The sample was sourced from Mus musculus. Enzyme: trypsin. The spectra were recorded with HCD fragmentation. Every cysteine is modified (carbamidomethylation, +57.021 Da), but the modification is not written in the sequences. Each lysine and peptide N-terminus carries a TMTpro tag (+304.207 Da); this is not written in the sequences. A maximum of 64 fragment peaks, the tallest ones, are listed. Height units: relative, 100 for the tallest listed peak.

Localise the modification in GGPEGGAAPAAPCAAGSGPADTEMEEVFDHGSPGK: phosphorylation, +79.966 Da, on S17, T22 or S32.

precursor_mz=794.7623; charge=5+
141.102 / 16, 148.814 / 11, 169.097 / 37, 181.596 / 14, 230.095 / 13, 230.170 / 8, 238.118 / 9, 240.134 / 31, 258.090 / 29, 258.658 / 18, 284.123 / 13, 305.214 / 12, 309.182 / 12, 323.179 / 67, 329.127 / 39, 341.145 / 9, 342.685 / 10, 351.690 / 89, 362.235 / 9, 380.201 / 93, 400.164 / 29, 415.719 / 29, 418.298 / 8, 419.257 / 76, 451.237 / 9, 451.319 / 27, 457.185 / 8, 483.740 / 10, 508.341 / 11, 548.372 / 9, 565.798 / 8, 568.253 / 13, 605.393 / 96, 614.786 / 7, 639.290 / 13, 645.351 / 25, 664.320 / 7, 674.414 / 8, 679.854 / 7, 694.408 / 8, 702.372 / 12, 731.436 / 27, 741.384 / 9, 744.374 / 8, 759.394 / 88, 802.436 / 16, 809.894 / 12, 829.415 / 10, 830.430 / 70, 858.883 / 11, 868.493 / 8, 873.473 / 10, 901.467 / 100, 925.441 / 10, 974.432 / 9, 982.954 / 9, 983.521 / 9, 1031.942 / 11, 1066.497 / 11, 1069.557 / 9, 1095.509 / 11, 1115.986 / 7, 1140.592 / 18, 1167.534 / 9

GGPEGGAAPAAPCAAGSGPADTEMEEVFDHGS[Phospho]PGK, modified at S32. The ion evidence from y6^2 at 483.740, y5 at 829.415 and y12^2 at 858.883 matches a modified S32 and not a modification on T22. Ion evidence (y6^2 at 483.740, y5 at 829.415 and y12^2 at 858.883) fits S32, not S17.

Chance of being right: 99%
What each peak is: y1 451.32, y2 508.34, y3 605.39, y5 829.42, y6^2 483.74, y8^2 614.79, y9^2 664.32, y12^2 858.88, b1 362.24, b2 419.26, b4 645.35, b5 702.37, b6 759.39, b7 830.43, b8 901.47, b10 1069.56, b11 1140.59, y4-H3PO4 674.41, y5-H3PO4 731.44, y6-H3PO4 868.49, y7-H3PO4 983.52, y8-H3PO4^2 565.80, y10-H3PO4^2 679.85, y11-H3PO4^2 744.37, y12-H3PO4^2 809.89, y17-H3PO4^2 1066.50, b6-H2O 741.38, a7 802.44, a8 873.47, int(AP-CO) 141.10, int(AP) 169.10, int(PC-CO) 230.10, int(AAP) 240.13, int(PC) 258.09, int(GPE) 284.12, int(APC) 329.13, int(GPEG) 341.15, int(AAPC) 400.16, int(FDHG) 457.19, int(PAAPCA) 568.25, tag ion 305.21